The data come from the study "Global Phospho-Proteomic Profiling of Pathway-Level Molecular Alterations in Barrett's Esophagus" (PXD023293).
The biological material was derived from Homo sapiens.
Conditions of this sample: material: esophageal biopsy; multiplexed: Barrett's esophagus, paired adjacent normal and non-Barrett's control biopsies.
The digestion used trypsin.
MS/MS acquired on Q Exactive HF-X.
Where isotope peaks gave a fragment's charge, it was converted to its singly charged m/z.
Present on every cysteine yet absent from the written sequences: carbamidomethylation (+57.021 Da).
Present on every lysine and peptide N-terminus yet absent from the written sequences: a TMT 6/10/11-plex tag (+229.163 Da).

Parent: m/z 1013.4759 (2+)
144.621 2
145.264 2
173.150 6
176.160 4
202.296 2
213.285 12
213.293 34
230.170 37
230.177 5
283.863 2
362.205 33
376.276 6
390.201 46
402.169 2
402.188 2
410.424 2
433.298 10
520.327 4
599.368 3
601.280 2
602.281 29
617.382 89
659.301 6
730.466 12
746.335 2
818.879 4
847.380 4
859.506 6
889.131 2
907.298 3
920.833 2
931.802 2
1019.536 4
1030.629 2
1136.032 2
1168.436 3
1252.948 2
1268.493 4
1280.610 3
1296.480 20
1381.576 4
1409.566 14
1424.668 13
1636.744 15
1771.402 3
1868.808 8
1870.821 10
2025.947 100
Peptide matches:
#1 CPDGSTCCELPSGK [0.99]
Modified residues: only the fixed ones | Theoretical neutral mass: 2024.9371 Da | Share of listed intensity explained: 80% | Bond coverage: 12 of 13 | Protein match: Progranulin (GRN, P28799) | Residues: 215-228 | Measured neutral mass: 2024.937 Da
Assigned peaks:
  376.28 y1
  433.30 y2
  520.33 y3
  617.38 y4
  730.47 y5
  859.51 y6
  1019.54 y7
  1280.61 y9
  1424.67 y11
  1636.74 y13
  818.88 y13 2+
  390.20 b1
  602.28 b3
  659.30 b4
  746.34 b5
  847.38 b6
  1296.48 b9
  1409.57 b10
  599.37 y4-H2O
  362.21 a1
  1268.49 a9
  1381.58 a10
  2025.95 prec
  230.17 cleaved tag